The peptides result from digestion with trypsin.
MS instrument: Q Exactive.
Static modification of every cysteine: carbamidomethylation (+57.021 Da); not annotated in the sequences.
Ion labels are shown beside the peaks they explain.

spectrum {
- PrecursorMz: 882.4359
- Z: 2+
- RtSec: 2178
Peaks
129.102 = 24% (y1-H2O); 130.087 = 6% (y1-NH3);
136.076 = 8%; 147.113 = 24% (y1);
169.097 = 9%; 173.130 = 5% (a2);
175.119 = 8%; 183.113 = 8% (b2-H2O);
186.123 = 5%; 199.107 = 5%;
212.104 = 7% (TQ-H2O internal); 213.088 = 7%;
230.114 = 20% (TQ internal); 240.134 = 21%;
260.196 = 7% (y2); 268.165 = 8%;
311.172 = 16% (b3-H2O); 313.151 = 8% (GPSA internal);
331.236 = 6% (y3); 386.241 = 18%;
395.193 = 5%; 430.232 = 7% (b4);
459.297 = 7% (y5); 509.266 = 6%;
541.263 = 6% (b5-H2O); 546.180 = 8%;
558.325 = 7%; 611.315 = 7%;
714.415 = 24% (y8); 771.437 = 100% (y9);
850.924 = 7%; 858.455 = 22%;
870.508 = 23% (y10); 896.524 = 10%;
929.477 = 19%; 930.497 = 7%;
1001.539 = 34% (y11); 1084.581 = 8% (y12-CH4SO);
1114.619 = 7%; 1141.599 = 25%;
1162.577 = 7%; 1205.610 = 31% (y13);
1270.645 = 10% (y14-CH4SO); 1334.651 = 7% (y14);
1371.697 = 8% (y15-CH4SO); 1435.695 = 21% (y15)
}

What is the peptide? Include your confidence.
VTQTEGM[+15.9949]MVGPSAGAAIK [strong, 90%]; or VTQTEGMM[+15.9949]VGPSAGAAIK [very weak, 5%]
The doubt is over which residue is modified.

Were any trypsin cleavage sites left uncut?
Missed sites: 0.

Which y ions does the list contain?
y1, y2, y3, y5, y8, y9, y10, y11, y13, y14 and y15.